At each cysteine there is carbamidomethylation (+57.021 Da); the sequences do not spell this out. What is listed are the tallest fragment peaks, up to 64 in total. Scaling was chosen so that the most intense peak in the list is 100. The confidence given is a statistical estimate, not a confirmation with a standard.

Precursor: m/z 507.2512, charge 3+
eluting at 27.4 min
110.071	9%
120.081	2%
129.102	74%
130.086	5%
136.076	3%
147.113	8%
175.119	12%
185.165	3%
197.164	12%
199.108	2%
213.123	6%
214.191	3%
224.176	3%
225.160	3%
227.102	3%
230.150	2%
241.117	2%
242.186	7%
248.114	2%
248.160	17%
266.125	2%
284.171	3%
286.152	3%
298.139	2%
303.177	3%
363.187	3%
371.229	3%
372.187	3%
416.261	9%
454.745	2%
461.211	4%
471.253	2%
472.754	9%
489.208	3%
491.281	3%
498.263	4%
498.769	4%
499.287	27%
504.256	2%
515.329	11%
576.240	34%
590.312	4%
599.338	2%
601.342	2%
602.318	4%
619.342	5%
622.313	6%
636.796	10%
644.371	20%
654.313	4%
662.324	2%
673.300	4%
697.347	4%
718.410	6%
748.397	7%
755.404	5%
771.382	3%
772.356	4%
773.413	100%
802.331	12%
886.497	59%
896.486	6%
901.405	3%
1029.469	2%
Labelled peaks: y1-18 at 129.102, y1-17 at 130.086, immonium Y at 136.076, y1 at 147.113, y2-18 at 230.150, y2 at 248.160, y3 at 363.187, internal QKD at 372.187, b3 at 461.211, internal VQKD at 471.253, y8^2+ at 472.754, y4 at 491.281, b4 at 576.240, y5-17 at 602.318, y5 at 619.342, b10^2+ at 636.796, b5 at 673.300, internal PEVQKD at 697.347, y6 at 718.410, b6 at 802.331, b7 at 901.405, b8 at 1029.469
Proposed sequence: [Delta:H(2)C(2)]-RYDDPEVQKDTK
Est. probability: 0.75
Not ruled out: n/a
Neutral mass: 1518.732 Da

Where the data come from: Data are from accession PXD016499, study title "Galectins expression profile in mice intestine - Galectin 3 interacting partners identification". Sampled organism(s): Mus musculus. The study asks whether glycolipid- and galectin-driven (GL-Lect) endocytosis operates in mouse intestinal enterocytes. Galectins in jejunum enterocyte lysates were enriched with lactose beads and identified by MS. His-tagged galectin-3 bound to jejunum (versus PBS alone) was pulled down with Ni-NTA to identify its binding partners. Conditions of this sample: strain: C57BL/6; material: jejunum enterocytes. Proteins were cut into peptides with trypsin. Fragmentation: HCD.